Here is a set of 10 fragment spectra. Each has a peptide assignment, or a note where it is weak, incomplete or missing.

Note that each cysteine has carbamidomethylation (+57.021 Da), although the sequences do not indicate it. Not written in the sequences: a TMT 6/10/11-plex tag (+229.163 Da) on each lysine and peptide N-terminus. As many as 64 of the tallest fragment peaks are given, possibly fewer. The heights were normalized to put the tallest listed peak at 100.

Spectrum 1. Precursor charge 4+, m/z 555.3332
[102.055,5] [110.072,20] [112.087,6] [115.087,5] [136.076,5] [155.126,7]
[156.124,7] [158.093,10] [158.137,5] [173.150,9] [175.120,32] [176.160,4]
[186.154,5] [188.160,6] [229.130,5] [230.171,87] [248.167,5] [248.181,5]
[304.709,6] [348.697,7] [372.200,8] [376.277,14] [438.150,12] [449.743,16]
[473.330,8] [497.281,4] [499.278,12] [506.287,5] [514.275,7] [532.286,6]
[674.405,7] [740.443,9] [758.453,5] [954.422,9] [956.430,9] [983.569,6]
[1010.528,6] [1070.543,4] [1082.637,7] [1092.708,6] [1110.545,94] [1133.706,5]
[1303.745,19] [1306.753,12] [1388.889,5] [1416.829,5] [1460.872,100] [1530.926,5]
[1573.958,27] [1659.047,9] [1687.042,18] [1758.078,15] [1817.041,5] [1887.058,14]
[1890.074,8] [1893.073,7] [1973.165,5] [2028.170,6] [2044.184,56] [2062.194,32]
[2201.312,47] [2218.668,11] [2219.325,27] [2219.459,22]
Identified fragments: -
Best hit: no peptide assigned

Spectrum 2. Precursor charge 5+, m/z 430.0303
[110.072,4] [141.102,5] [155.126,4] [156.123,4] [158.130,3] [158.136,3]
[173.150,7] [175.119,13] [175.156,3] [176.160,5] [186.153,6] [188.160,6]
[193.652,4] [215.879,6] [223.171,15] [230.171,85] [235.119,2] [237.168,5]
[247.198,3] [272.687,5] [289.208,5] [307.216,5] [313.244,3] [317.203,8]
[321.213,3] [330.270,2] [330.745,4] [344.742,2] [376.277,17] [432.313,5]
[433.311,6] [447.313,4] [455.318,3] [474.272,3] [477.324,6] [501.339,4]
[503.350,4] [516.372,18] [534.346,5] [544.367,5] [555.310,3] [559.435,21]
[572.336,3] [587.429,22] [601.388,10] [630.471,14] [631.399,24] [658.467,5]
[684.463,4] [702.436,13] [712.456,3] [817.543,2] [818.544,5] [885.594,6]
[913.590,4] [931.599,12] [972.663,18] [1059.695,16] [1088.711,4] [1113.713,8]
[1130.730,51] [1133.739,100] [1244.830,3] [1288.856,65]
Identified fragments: -
Best hit: unknown

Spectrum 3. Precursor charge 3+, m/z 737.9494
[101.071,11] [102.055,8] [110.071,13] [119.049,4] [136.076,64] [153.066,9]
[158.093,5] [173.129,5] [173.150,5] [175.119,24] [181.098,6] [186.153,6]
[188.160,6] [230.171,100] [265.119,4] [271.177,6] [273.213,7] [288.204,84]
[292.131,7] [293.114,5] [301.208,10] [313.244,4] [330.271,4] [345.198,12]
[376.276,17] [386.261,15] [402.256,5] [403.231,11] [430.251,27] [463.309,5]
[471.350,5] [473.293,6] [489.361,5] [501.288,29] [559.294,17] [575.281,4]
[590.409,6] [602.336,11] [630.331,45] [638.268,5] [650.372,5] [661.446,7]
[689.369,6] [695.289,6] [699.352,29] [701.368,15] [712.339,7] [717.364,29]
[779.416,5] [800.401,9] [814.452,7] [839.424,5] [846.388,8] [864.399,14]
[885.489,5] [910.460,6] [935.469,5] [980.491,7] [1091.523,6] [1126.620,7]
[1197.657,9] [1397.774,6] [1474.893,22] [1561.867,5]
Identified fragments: -
Best hit: unassigned

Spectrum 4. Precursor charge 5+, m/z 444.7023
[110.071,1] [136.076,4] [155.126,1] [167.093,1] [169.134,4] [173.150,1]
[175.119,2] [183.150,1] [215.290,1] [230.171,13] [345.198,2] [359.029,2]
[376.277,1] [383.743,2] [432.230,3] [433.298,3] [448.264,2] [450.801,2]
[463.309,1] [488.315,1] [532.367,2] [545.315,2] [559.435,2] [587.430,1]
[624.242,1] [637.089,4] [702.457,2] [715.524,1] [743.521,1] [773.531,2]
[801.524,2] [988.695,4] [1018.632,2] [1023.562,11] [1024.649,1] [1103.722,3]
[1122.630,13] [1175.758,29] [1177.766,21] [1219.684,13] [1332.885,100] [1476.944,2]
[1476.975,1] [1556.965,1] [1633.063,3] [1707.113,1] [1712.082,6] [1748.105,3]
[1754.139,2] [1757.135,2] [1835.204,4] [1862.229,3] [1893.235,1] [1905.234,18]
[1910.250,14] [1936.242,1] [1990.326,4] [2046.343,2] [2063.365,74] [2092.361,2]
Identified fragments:
376.28,y1
773.53,y8²⁺
1633.06,y9
587.43,b1
559.44,a1
230.17,cleaved tag
Best hit: KSSASKKPLK (confidence 45%); alternatively something unlisted (confidence 55%)

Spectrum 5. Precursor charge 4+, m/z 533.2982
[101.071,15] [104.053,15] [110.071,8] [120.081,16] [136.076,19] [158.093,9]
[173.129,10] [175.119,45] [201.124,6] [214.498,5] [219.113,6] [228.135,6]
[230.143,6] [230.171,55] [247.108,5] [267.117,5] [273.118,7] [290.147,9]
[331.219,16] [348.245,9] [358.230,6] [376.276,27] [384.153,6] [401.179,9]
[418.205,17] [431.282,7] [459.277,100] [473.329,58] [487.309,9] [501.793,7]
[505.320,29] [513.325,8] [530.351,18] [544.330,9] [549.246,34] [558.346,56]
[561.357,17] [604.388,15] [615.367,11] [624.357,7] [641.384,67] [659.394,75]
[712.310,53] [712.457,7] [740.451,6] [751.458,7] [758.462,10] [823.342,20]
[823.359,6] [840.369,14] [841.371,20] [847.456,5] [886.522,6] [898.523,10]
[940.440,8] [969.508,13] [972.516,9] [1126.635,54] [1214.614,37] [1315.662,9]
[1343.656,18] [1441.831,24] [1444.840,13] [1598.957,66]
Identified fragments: -
Best hit: none found

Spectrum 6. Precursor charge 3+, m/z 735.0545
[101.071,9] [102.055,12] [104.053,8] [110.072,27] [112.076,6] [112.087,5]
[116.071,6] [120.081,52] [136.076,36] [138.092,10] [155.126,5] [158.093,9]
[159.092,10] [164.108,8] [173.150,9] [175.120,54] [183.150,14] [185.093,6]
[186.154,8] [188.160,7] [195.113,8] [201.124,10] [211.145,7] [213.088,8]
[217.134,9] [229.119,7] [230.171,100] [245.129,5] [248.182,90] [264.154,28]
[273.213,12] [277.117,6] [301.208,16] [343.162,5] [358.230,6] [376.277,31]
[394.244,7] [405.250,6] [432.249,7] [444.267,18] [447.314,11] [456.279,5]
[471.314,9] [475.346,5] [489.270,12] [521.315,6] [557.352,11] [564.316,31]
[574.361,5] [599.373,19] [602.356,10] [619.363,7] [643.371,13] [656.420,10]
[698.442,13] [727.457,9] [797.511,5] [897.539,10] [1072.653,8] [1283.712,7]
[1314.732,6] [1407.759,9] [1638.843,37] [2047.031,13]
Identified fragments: -
Best hit: no confident match

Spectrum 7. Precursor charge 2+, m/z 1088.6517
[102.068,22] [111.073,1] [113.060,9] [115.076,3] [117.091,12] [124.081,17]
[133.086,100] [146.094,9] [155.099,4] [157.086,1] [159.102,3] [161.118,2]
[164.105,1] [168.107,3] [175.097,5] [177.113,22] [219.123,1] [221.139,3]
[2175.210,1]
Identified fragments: -
Best hit: no reliable match

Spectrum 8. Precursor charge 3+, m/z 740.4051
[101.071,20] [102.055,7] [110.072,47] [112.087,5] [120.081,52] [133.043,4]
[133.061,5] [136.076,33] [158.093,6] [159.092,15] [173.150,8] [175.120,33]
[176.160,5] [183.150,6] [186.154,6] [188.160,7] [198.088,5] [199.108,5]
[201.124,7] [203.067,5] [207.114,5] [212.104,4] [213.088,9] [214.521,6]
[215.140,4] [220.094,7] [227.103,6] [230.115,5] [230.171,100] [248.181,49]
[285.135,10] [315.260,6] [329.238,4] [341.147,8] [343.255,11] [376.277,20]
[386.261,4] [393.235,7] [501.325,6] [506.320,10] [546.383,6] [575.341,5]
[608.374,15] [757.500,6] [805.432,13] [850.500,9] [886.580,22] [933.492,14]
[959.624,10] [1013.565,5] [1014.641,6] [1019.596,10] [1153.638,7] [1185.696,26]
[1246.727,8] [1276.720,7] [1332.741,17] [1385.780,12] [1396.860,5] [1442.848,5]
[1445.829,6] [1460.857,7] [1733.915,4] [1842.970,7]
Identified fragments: -
Best hit: unassigned

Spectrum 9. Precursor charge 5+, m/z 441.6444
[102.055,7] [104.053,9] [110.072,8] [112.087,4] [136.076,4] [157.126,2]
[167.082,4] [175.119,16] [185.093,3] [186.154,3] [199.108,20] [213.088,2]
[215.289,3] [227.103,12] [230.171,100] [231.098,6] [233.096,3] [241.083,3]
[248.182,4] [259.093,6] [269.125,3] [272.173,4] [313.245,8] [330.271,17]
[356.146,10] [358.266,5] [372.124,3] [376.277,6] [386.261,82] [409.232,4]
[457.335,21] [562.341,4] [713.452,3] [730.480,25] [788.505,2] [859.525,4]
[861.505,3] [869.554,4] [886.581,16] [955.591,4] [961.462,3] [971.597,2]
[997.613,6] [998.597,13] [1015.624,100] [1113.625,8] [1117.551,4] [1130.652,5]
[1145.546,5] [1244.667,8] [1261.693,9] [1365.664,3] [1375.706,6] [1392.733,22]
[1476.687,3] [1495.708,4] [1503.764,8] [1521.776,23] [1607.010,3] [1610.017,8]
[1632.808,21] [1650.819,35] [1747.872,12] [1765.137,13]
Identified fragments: -
Best hit: no confident match

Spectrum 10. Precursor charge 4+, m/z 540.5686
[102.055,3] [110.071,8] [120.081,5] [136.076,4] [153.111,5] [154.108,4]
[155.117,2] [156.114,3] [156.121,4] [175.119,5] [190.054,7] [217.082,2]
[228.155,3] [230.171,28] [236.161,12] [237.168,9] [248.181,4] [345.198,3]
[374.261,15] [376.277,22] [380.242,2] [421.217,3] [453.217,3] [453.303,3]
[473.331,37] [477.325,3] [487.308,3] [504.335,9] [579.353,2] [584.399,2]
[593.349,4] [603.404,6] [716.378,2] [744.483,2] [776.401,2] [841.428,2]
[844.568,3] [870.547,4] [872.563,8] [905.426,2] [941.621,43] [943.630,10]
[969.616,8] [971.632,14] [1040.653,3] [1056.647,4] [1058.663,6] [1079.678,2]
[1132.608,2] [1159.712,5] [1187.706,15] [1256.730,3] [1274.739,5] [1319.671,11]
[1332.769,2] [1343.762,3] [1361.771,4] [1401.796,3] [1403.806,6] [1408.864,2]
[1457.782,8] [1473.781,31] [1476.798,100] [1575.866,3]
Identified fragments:
376.28,y1
473.33,y2
237.17,y2²⁺
1473.78,b11
136.08,Imm-Y
230.17,cleaved tag
Best hit: VLCSSPAPRYLGRPK (confidence 25%); alternatively something unlisted (confidence 75%)

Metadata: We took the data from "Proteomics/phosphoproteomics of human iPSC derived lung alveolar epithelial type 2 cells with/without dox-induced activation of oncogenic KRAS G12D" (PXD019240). Species: Homo sapiens. The sample was digested using trypsin. For these measurements the instrument was Q Exactive HF-X. Multiply charged fragments may be listed at their singly charged m/z, since the data were charge-deconvoluted.